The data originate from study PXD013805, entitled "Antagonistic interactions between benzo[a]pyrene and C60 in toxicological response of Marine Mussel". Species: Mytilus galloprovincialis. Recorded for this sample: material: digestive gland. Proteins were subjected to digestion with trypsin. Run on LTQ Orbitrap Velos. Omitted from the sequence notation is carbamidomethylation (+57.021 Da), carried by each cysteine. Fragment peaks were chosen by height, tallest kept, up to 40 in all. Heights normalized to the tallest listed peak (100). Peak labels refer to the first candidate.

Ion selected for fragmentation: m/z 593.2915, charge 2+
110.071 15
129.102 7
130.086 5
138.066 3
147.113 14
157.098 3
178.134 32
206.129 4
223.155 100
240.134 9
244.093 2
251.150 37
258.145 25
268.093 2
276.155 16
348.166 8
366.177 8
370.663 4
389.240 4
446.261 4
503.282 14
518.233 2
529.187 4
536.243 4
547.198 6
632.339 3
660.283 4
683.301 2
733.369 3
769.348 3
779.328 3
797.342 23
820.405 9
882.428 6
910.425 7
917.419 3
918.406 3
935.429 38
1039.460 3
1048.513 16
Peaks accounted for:
- y1 +K, 147.113
- y2 +E, 276.155
- y3 +I, 389.240
- y4 +G, 446.261
- y5 +G, 503.282
- y7 +TE, 733.369
- y8 +S, 820.405
- y9 +D, 935.429
- y10 +I, 1048.513
- b2 +HI, 251.150
- b3 +D, 366.177
- b6 +STE, 683.301
- b7²⁺ +G, 370.663
- b8 +G, 797.342
- b9 +I, 910.425
- b10 +E, 1039.460
- y1-H2O, 129.102
- y1-NH3, 130.086
- y2-H2O, 258.145
- y9-H2O, 917.419
- y9-NH3, 918.406
- b3-H2O, 348.166
- b5-H2O, 536.243
- b8-H2O, 779.328
- a2, 223.155
- a8, 769.348
- a9, 882.428
- internal EGG, 244.093
- H immonium, 110.071
Peptide call: HIDSTEGGIEK
Chance of being right: 99%
Formula: C49H80N14O20; Calculated monoisotopic mass: 1184.5673 Da; Precursor mass error: +0.9 ppm; Intensity explained: 84%; Bonds covered: 9 of 10; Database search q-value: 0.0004; Source protein: 1,4-alpha-glucan branching enzyme (MGAL_10B043786, A0A8B6GUQ8); Residues: 32-42; Protein's organism: Mytilus galloprovincialis; Observed mass: 1184.568 Da